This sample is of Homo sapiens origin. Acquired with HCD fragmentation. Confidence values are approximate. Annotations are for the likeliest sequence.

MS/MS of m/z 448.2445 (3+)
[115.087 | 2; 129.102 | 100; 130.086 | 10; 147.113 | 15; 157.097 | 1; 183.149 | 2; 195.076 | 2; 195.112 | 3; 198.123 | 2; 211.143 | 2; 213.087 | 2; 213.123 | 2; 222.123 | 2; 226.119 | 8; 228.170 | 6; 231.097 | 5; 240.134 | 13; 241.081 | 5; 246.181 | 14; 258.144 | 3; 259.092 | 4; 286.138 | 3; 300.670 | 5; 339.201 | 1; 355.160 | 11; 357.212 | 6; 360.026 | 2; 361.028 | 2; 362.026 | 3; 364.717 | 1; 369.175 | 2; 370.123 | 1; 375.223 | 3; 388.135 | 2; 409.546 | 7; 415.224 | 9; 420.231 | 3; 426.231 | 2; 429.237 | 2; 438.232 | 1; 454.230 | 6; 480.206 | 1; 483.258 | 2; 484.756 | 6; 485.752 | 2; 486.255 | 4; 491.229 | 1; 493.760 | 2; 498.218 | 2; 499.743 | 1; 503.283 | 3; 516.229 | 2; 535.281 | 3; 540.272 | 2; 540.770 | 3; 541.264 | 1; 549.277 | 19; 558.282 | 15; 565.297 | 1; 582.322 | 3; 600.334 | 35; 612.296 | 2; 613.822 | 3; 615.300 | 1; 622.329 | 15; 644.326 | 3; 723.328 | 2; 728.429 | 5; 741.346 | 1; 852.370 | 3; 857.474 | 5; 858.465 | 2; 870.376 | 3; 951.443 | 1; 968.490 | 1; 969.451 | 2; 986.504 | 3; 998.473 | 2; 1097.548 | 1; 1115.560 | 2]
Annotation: 147.113 is y1 +K | 246.181 is y2 +V | 375.223 is y3 +E | 503.283 is y4 +Q | 600.334 is y5 +P | 300.670 is y5^2 | 728.429 is y6 +K | 364.717 is y6^2 | 857.474 is y7 +E | 429.237 is y7^2 | 493.760 is y8^2 +E | 1115.560 is y9 +E | 558.282 is y9^2 | 622.329 is y10^2 +K | 415.224 is y10^3 | 228.170 is b2 +VK | 357.212 is b3 +E | 486.255 is b4 +E | 615.300 is b5 +E | 484.756 is b8^2 +KPQ | 1097.548 is b9 +E | 549.277 is b9^2 | 129.102 is y1-H2O | 130.086 is y1-NH3 | 582.322 is y5-H2O | 420.231 is y7-H2O^2 | 613.822 is y10-NH3^2 | 211.143 is b2-NH3 | 339.201 is b3-H2O | 540.272 is b9-H2O^2 | 198.123 is internal-PQ-CO | 226.119 is internal-PQ | 231.097 is internal-EE-CO | 240.134 is internal-KE-H2O | 241.081 is internal-EE-H2O | 258.144 is internal-KE | 259.092 is internal-EE | 355.160 is internal-PQE | 370.123 is internal-EEE-H2O | 388.135 is internal-EEE | 454.230 is internal-PQEV | 483.258 is internal-EKPQ | 516.229 is internal-KEEE | 540.770 is b9-H2O^2 13C
Peptide: VKEEEKPQEVK
Assignment confidence: confident, 99%
Close rivals: none found
Mods: none | Formula: C58H99N15O21 | Monoisotopic mass: 1341.7140 Da | Matched intensity: 83% | Protein's organism: Homo sapiens